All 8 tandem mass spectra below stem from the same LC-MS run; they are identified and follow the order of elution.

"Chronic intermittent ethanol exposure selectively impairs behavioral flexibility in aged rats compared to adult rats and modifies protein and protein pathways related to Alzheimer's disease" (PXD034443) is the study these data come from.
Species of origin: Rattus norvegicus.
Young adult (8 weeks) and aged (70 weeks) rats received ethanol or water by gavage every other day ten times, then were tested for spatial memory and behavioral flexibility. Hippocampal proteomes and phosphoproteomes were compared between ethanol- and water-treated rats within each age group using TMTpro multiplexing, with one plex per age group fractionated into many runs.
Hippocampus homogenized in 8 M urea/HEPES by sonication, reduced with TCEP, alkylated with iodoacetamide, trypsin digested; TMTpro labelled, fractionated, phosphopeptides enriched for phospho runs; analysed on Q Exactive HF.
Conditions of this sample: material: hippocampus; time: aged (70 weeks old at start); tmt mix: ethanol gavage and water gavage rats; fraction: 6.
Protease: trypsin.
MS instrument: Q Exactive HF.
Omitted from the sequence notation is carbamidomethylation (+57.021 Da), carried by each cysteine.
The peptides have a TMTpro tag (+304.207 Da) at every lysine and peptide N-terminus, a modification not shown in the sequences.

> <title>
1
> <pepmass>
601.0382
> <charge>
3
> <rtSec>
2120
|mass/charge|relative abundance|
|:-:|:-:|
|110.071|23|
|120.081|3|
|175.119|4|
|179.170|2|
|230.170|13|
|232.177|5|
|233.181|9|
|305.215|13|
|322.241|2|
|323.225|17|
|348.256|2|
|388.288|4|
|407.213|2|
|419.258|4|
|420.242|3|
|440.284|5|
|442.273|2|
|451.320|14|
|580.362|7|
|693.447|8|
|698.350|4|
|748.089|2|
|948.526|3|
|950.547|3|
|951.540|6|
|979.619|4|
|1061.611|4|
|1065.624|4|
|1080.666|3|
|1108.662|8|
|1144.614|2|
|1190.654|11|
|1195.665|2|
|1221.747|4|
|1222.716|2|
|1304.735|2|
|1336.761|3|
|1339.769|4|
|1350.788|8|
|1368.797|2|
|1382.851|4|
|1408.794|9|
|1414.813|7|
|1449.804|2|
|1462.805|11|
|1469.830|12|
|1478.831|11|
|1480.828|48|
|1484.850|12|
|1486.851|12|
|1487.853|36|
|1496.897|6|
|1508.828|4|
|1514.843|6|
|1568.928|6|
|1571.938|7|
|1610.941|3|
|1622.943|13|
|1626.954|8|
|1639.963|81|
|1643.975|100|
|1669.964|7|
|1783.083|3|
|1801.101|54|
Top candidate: NKQELEK
Posterior probability: 85%
Alternatives: something unlisted (15%)
Chemical formula: C61[13C]21H140N14[15N]6O23 | Intensity explained: 19% | Bond coverage: 6 of 6 | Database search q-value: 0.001 | Order taken from the database: none
Peaks accounted for:
y(1): 451.320
y(2): 580.362
y(3): 693.447
y(5): 950.547
y(6): 1382.851
b(1): 419.258
b(3): 979.619
b(4): 1108.662
b(5): 1221.747
b(6): 1350.788
a(4): 1080.666
prec: 1801.101
cleaved tag: 305.215

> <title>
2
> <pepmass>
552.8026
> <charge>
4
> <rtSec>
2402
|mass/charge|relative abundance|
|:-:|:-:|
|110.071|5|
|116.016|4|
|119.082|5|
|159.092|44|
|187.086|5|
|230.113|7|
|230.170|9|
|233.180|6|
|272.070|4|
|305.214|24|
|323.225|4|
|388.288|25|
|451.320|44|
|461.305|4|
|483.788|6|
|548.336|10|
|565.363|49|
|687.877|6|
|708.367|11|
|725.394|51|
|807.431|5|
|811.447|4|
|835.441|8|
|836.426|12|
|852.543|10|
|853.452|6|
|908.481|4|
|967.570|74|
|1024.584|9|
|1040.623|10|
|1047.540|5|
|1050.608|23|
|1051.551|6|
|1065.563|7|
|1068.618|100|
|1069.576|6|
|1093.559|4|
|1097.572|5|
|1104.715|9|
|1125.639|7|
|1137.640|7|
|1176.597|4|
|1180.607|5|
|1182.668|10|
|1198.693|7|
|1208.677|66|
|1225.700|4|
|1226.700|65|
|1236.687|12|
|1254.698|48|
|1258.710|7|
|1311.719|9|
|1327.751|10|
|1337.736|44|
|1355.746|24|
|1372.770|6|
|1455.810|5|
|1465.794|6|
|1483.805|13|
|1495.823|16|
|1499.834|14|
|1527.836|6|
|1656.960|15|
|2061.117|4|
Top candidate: DKDTWTQCNK
Posterior probability: 99%
Chemical formula: C77[13C]21H157N19[15N]6O29S | Intensity explained: 68% | Bond coverage: 8 of 9 | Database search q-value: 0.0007 | Order taken from the database: D1-K2
Peaks accounted for:
y(1): 451.320
y(2): 565.363
y(3): 725.394
y(4): 853.452
b(2): 852.543
b(3): 967.570
b(4): 1068.618
b(5): 1254.698
b(6): 1355.746
b(7): 1483.805
y(2)-17: 548.336
y(3)-17: 708.367
y(4)-18: 835.441
y(4)-17: 836.426
b(4)-18: 1050.608
b(5)-18: 1236.687
b(6)-18: 1337.736
b(7)-18: 1465.794
a(4): 1040.623
a(5): 1226.700
a(6): 1327.751
a(7): 1455.810
TQ internal: 230.113
imm W: 159.092
cleaved tag: 305.214

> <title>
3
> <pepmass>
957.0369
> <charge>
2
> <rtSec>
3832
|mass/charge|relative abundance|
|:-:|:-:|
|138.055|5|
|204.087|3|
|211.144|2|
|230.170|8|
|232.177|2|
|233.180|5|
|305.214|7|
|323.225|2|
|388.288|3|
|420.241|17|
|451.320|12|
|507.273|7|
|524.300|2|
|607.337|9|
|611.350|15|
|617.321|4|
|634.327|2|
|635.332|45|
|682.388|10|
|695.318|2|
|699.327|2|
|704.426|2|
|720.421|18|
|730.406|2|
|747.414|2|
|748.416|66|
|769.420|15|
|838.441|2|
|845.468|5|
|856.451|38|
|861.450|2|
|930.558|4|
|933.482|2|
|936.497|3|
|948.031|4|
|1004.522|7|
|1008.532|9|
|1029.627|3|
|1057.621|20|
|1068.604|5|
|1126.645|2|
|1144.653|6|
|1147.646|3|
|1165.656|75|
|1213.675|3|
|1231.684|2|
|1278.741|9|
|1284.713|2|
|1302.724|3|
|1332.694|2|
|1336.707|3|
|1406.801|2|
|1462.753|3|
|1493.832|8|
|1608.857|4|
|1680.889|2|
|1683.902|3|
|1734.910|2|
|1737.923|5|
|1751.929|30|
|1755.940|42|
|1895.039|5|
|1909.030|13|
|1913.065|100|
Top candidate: DSQLPLVSSACK
Posterior probability: 99%
Chemical formula: C70[13C]14H143N17[15N]4O26S | Intensity explained: 75% | Bond coverage: 10 of 11 | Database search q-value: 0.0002 | Order taken from the database: L6-V7
Peaks accounted for:
y(1): 451.320
y(2): 611.350
y(3): 682.388
y(4): 769.420
y(5): 856.451
y(7): 1068.604
y(8): 1165.656
y(9): 1278.741
y(10): 1406.801
y(11): 1493.832
y(11)^2+: 747.414
b(1): 420.241
b(2): 507.273
b(3): 635.332
b(4): 748.416
b(5): 845.468
b(7): 1057.621
b(8): 1144.653
b(9): 1231.684
b(10): 1302.724
b(11): 1462.753
y(5)-18: 838.441
y(8)-18: 1147.646
b(3)-18: 617.321
b(4)-18: 730.406
b(8)-18: 1126.645
b(9)-18: 1213.675
b(10)-18: 1284.713
a(3): 607.337
a(4): 720.421
a(7): 1029.627
prec-18^2+: 948.031
prec: 1913.065
LP internal: 211.144
cleaved tag: 305.214

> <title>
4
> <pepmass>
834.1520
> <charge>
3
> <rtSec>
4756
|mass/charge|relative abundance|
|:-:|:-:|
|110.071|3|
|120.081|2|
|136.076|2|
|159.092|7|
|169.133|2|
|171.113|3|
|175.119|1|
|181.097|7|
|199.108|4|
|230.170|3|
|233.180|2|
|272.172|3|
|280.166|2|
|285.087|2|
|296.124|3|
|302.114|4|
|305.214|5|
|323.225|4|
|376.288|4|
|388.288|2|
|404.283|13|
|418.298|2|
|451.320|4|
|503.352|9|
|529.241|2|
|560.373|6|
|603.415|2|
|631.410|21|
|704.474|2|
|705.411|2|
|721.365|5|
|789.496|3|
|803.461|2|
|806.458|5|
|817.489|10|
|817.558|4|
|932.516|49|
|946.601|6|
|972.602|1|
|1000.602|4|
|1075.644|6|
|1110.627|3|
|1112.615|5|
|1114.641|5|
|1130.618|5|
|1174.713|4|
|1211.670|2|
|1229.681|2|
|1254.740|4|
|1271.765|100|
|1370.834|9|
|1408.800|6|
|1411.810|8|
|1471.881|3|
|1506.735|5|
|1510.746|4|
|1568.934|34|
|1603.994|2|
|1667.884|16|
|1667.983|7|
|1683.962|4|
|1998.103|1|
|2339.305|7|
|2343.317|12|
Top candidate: VVGAWDPTVPVEEIKPR
Posterior probability: 99%
Chemical formula: C103[13C]14H188N24[15N]4O31 | Intensity explained: 73% | Bond coverage: 16 of 16 | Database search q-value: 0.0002 | Protein: Glutathione peroxidase (Gpx7, A0A8I6ARN0) | Taxon: Rattus norvegicus | Order taken from the database: none
Peaks accounted for:
y(1): 175.119
y(2): 272.172
y(3): 704.474
y(4): 817.558
y(5): 946.601
y(6): 1075.644
y(7): 1174.713
y(8): 1271.765
y(9): 1370.834
y(10): 1471.881
y(11): 1568.934
y(12): 1683.962
y(15): 1998.103
b(1): 404.283
b(2): 503.352
b(3): 560.373
b(4): 631.410
b(5): 817.489
b(6): 932.516
b(8): 1130.618
b(9): 1229.681
y(8)-17: 1254.740
b(8)-18: 1112.615
b(9)-18: 1211.670
a(1): 376.288
a(4): 603.415
a(5): 789.496
PT-28 internal: 171.113
PT-18 internal: 181.097
PT internal: 199.108
WD internal: 302.114
PVEEIK internal: 1000.602
imm W: 159.092
cleaved tag: 305.214

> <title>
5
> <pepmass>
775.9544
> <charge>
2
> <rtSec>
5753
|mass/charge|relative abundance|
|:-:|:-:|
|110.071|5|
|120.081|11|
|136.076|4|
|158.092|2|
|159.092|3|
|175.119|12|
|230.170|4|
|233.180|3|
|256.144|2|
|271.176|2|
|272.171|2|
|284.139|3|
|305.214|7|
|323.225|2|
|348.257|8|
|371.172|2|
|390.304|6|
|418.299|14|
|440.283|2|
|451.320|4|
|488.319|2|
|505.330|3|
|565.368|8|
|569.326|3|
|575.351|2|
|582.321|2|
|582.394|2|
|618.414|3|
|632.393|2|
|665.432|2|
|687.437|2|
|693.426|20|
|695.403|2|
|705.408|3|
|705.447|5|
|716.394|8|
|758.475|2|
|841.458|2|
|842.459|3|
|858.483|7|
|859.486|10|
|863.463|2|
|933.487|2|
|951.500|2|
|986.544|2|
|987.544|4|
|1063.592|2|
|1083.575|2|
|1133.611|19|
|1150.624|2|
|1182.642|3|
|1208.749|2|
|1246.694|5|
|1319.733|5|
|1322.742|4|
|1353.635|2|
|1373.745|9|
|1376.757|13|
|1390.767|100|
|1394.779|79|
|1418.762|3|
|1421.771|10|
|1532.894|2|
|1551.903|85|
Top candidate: LFQPWSSLLR
Posterior probability: 99%
Chemical formula: C68[13C]7H116N16[15N]2O17 | Intensity explained: 23% | Bond coverage: 7 of 9 | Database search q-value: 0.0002 | Order taken from the database: P4-W5
Peaks accounted for:
y(1): 175.119
y(4): 488.319
y(5): 575.351
y(7): 858.483
y(8): 986.544
y(9): 1133.611
b(1): 418.299
b(2): 565.368
b(3): 693.426
b(6): 1063.592
b(7): 1150.624
y(1)-17: 158.092
y(2)-17: 271.176
y(7)-17: 841.458
a(1): 390.304
a(3): 665.432
PWS internal: 371.172
imm F: 120.081
imm W: 159.092
cleaved tag: 305.214

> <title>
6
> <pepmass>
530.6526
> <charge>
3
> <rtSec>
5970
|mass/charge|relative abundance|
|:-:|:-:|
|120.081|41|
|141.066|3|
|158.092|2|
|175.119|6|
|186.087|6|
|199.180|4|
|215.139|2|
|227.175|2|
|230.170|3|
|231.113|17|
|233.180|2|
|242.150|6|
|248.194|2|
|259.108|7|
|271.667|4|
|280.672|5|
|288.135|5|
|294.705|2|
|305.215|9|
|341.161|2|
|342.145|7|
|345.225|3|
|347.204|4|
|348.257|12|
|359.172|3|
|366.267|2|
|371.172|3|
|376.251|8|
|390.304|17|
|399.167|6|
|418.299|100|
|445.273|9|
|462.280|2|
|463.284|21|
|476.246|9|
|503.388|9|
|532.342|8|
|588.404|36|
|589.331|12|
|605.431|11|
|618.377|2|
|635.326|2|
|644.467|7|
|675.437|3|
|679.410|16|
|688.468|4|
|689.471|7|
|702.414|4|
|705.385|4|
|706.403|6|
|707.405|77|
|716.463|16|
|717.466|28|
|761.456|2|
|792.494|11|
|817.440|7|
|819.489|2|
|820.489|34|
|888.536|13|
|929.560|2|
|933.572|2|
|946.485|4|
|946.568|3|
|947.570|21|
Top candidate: IIIEDLLEATR
Posterior probability: 99%
Chemical formula: C65[13C]7H125N15[15N]2O22 | Intensity explained: 30% | Bond coverage: 8 of 10 | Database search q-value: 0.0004 | Order taken from the database: A9-T10
Peaks accounted for:
y(1): 175.119
y(3): 347.204
y(4): 476.246
y(5): 589.331
y(6): 702.414
y(7): 817.440
y(8): 946.485
b(1): 418.299
b(3): 644.467
b(5): 888.536
y(1)-17: 158.092
a(1): 390.304
a(2): 503.388
cleaved tag: 305.215

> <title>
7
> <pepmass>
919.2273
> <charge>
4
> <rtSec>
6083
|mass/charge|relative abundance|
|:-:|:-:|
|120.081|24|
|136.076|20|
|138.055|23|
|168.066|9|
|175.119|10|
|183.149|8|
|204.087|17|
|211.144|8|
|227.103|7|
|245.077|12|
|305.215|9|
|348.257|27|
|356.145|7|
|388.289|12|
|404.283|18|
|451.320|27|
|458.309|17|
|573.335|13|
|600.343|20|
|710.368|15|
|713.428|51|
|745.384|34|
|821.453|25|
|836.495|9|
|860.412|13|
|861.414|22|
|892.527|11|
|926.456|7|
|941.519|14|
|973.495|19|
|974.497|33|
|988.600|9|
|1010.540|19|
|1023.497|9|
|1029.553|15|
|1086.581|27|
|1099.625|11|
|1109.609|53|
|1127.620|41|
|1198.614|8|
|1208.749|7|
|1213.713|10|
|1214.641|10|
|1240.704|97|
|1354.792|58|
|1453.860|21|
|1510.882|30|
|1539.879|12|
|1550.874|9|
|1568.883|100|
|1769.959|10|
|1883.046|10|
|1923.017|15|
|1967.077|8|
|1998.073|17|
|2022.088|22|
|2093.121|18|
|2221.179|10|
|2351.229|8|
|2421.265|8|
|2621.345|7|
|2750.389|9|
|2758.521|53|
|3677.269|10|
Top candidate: ASHLPMSVIIVGVGNADFTDMQILDGDDGILR
Posterior probability: 90%
Chemical formula: C154[13C]7H262N40[15N]2O51S2 | Intensity explained: 39% | Bond coverage: 13 of 31 | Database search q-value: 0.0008 | Protein: Copine-7 (Cpne7, H1UBN0) | Taxon: Rattus norvegicus | Order taken from the database: A1-H3, P5-M6, S7-V8, I10-M21, G26-D27, G29-L31
Peaks accounted for:
y(1): 175.119
y(4): 458.309
y(5): 573.335
y(7): 745.384
y(8): 860.412
y(9): 973.495
y(10): 1086.581
y(11): 1214.641
b(3): 600.343
b(4): 713.428
b(6): 941.519
b(8): 1127.620
b(9): 1240.704
b(7)-18: 1010.540
b(8)-18: 1109.609
a(1): 348.257
a(8): 1099.625
imm F: 120.081
cleaved tag: 305.215

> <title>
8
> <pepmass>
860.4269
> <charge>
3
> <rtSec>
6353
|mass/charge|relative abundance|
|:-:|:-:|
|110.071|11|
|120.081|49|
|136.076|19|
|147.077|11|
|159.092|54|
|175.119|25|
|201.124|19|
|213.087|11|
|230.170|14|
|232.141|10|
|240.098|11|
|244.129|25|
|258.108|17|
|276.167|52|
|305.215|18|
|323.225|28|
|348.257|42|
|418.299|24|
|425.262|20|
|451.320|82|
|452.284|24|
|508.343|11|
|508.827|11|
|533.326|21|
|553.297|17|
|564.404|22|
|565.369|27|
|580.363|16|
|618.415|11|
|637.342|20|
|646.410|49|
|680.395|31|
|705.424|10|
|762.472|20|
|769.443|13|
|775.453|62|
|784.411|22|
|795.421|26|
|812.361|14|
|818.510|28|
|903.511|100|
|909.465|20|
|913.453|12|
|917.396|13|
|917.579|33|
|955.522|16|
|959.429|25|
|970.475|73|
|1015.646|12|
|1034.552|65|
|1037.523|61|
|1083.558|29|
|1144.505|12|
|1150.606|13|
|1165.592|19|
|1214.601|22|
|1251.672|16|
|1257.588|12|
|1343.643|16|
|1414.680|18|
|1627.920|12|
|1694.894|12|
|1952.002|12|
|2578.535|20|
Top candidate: DLLEQMMAEMIGEFPDLHR
Posterior probability: 95%
Chemical formula: C106[13C]7H180N26[15N]2O34S3 | Intensity explained: 40% | Bond coverage: 15 of 18 | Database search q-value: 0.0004 | Protein: TraB domain containing (Trabd, A0ABK0M1Y9) | Taxon: Rattus norvegicus | Order taken from the database: D1-L2, P15-D16, L17-H18
Peaks accounted for:
y(1): 175.119
y(3): 425.262
y(5): 637.342
y(6): 784.411
y(7): 913.453
y(8): 970.475
y(9): 1083.558
y(10): 1214.601
y(11): 1343.643
y(12): 1414.680
b(2): 533.326
b(3): 646.410
b(4): 775.453
b(5): 903.511
b(6): 1034.552
b(7): 1165.592
a(3): 618.415
imm H: 110.071
imm F: 120.081
cleaved tag: 305.215